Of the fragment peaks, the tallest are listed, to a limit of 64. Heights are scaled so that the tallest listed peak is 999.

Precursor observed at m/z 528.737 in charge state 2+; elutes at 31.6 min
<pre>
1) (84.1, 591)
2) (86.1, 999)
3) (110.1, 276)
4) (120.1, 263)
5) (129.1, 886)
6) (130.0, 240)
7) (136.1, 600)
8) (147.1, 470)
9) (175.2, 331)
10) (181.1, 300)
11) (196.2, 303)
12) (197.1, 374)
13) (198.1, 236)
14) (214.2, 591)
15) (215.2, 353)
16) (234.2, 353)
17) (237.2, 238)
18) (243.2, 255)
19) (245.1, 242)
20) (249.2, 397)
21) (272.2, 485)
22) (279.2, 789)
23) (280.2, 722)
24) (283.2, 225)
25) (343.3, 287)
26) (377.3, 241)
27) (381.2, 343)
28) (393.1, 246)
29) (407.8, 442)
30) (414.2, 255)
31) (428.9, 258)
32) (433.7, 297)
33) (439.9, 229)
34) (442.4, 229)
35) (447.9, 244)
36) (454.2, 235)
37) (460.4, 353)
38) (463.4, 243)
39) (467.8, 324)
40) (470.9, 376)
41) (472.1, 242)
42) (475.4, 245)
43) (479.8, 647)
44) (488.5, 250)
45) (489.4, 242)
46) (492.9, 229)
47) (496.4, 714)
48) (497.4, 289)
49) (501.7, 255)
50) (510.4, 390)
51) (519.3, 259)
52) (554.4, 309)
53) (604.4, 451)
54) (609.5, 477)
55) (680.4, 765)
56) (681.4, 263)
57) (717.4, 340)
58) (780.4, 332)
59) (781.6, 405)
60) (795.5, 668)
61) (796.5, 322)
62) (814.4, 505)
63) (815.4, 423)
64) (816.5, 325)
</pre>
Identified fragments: {"y1 +K": 147.1, "y3 +FS": 381.2, "y4 +D": 496.4, "y5 +L": 609.5, "y6 +A": 680.4, "y7 +D": 795.5, "b3 +NM(ox)D": 377.3, "y1-H2O": 129.1, "b2-NH3": 245.1, "y2 or a2": 234.2, "immonium L/I": 86.1, "immonium F": 120.1, "y4 M+1": 497.4, "y6 M+1": 681.4, "y7 M+1": 796.5}
Candidates: {"NM(ox)DALDFSK": "very high, 99%"}
Modified residues: oxidation on M2; Molecular formula: C44H69N11O17S; Explained intensity: 30%; Backbone bonds with an ion: 6 of 8; From protein: Signal recognition particle receptor alpha subunit (TGME49_280610, A0A125YKT3); Residues: 185-193; Measured neutral mass: 1055.459 Da; Residues whose order the peaks leave open: N1-M2, F7-S8

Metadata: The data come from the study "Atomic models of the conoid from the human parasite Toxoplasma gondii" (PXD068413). Organism(s): Toxoplasma gondii. Protease: trypsin. Measurements were performed with Orbitrap Eclipse as the instrument. Fragments were measured at unit resolution, so match them within 0.5 m/z.